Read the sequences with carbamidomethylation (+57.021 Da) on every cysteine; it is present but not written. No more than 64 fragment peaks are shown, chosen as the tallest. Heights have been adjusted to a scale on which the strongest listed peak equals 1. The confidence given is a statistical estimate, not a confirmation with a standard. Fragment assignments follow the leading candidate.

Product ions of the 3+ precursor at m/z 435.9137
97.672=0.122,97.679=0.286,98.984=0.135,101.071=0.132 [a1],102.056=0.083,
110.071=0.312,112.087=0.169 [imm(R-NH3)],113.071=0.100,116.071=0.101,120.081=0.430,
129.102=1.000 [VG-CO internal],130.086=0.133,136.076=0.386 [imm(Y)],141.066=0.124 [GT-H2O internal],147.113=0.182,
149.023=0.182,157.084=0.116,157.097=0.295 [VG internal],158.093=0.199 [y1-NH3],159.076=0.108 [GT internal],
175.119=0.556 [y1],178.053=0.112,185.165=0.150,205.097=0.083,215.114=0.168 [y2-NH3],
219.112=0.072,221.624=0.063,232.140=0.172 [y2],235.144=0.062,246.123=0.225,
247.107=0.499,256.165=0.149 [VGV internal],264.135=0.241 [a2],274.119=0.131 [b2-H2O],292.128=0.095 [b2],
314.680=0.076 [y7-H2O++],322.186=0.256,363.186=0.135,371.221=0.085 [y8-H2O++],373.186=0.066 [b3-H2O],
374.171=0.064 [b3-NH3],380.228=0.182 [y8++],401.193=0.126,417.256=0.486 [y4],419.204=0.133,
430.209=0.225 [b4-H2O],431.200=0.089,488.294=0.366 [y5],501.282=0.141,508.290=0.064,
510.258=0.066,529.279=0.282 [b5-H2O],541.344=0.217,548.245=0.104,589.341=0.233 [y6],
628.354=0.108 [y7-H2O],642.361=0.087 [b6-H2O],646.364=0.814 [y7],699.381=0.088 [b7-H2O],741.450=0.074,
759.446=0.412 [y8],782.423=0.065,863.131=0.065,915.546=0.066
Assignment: QYVGVLGTAGKGR
Chance of being right: 99%
Lower-ranked matches: nothing close
Calculated monoisotopic mass: 1304.7201 Da
Error: -0.6 ppm
Intensity explained: 60%
From protein: Uncharacterized protein (LtaPh_2209500, A0A640KGX4)
Protein positions: 152-164
Species: Leishmania tarentolae

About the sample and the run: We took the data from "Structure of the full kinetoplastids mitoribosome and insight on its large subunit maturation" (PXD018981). Organisms in this study: Leishmania tarentolae and Trypanosoma cruzi cruzi. Digestion was done with trypsin. The peptide ions were fragmented by HCD; the mass spectrometer was Q Exactive.